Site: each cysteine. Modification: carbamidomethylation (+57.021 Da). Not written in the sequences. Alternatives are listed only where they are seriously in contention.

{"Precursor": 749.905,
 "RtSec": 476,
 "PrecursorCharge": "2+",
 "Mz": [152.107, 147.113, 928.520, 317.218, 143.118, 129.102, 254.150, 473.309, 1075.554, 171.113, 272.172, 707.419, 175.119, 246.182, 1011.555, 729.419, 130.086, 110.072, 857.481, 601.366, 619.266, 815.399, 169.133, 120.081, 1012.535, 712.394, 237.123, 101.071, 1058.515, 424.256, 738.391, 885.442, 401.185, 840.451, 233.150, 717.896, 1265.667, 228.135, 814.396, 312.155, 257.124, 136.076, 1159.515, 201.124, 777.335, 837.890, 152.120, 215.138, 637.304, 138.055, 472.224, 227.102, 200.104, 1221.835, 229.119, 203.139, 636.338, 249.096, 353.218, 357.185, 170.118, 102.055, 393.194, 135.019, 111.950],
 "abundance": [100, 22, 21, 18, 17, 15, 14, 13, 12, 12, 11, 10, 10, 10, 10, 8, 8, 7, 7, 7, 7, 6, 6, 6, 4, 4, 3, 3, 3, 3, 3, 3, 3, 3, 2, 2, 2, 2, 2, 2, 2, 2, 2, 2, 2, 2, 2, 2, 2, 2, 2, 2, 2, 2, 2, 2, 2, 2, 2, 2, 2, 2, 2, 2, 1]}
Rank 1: AVGK(cr)M(ox)AQQQGVAVK (confidence 90%)
Modified residues: crotonylation on K4 and oxidation on M5
Molecular formula: C64H111N19O20S
Calculated monoisotopic mass: 1497.7973 Da
Bonds covered: 11 of 13
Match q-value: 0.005
Protein: NAD-dependent malic enzyme (maeA, Q8XAS9)
Residues: 525-538
Stretches of unproven order: A1-V2, G10-V11
Matched peaks:
| m/z | ion |
|---|---|
| 147.113 | y1 |
| 928.520 | y9 |
| 317.218 | y3 |
| 143.118 | a2 |
| 129.102 | y1-H2O |
| 473.309 | y5 |
| 1075.554 | y10 |
| 171.113 | b2 |
| 246.182 | y2 |
| 1011.555 | y10-CH4SO |
| 729.419 | y7 |
| 130.086 | y1-NH3 |
| 857.481 | y8 |
| 601.366 | y6 |
| 712.394 | y7-NH3 |
| 101.071 | immonium Q |
| 424.256 | b4 |
| 401.185 | internal GK(cr)M(ox) |
| 840.451 | y8-NH3 |
| 228.135 | b3 |
| 472.224 | internal GK(cr)M(ox)A |
| 636.338 | y11²⁺ |
| 353.218 | internal VGK(cr) |

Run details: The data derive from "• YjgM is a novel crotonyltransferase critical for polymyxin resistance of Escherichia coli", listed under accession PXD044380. Sample organism: Escherichia coli. The study asks whether lysine crotonylation occurs in Escherichia coli and how the crotonyltransferase YjgM affects polymyxin resistance through crotonylation of PmrA. Crotonylated peptides were enriched from whole-cell protein digests and analysed by LC-MS/MS. Only one wild-type run is deposited here. Sample details: material: whole-cell protein; genotype: wild type; extract: crotonyl-lysine peptide enrichment. Cleavage enzyme: trypsin. Run on Q Exactive, fragmented with HCD.